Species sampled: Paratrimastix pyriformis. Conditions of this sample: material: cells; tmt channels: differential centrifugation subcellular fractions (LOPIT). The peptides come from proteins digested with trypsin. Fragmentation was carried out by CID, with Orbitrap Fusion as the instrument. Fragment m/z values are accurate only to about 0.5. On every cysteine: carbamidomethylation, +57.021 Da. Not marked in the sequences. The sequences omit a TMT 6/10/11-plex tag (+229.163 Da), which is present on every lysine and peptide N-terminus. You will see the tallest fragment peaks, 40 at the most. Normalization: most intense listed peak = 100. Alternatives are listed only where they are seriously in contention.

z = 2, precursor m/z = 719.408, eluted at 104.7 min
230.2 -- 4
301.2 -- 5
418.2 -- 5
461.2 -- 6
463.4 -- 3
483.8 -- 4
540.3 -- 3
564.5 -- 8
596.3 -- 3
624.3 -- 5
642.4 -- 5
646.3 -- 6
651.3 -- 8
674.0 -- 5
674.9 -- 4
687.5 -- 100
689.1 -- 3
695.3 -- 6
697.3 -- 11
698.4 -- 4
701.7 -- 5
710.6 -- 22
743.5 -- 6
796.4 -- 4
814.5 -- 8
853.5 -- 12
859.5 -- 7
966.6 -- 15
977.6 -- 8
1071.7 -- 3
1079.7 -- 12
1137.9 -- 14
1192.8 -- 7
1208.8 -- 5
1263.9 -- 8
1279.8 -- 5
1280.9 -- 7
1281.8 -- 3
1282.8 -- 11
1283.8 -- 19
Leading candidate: ACYATGLLLAR [very strong, 99%]
Theoretical neutral mass: 1436.8013 Da
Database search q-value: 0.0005
Measured neutral mass: 1436.801 Da
Residues whose order the peaks leave open: none
What each peak is:
parent-H2O(2+)	710.6
b7	966.6
y10	1137.9
b6	853.5
b8	1079.7
y9	977.6
b10	1263.9
y8	814.5
b9	1192.8
b2	461.2
b4	695.3
y7	743.5
b3	624.3
b1	301.2
y6	642.4
b5	796.4
a3	596.3